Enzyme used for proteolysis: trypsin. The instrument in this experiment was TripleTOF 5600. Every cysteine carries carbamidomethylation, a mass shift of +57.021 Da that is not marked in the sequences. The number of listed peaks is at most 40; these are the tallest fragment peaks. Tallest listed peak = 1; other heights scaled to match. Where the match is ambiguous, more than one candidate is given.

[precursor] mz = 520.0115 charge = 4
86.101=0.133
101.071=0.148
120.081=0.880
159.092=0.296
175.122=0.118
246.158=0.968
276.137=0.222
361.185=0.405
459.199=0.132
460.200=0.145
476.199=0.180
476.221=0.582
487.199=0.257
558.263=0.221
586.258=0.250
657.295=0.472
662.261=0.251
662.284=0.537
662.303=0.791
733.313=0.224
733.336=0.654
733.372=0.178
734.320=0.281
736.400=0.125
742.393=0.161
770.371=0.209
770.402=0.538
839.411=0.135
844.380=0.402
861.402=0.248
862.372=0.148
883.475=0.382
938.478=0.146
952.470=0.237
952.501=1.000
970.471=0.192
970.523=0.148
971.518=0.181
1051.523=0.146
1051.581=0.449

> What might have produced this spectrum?
* FSDHVALLSVFQAWDDAR	very high

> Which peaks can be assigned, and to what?
101.071 [immonium Q], 120.081 [immonium F], 159.092 [immonium W], 175.122 [y1], 246.158 [y2], 276.137 [FQ internal], 361.185 [y3], 459.199 [a4], 476.221 [y4], 487.199 [b4], 586.258 [b5], 657.295 [b6], 662.284 [y5], 733.336 [y6], 742.393 [a7], 770.371 [b7], 844.380 [y7-NH3], 861.402 [y7], 883.475 [b8], 952.501 [b9-H2O], 970.523 [b9], 971.518 [b9 isotope], 1051.581 [b10-H2O]

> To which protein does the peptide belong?
ATP-dependent RNA helicase A (DHX9, Q08211), residues 912 to 929.